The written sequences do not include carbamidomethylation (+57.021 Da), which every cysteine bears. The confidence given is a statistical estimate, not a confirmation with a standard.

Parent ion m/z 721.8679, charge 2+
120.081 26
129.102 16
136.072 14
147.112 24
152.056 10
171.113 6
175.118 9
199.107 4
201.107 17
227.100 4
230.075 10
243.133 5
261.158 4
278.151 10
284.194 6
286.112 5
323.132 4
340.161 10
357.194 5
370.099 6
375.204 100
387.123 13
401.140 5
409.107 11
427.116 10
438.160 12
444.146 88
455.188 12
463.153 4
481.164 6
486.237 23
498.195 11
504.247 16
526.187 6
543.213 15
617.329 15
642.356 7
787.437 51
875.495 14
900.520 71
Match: [Carbamyl]-DNNGVIGLLEPMK (0.65)
Precursor neutral mass: 1441.721 Da
Fragment matches:
129.102 y1-H2O
147.112 y1
171.113 internal-IG
199.107 internal-EP-CO
227.100 internal-EP
243.133 internal-LE
278.151 y2
284.194 internal-IGL
286.112 internal-NNG
357.194 y6-NH3++
370.099 b3-NH3
375.204 y3
387.123 b3
427.116 b4-NH3
444.146 b4
486.237 y4-H2O
504.247 y4
526.187 b5-NH3
543.213 b5
617.329 y5
787.437 y7
900.520 y8

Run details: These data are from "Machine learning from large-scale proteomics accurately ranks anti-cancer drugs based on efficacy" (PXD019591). The origin of the sample is Homo sapiens. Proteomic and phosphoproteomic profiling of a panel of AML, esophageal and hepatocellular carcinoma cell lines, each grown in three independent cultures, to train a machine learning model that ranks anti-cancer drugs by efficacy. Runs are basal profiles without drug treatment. Experimental condition: material: cancer cell line. The protein sample was treated with trypsin for digestion. The spectra were recorded on Q Exactive Plus.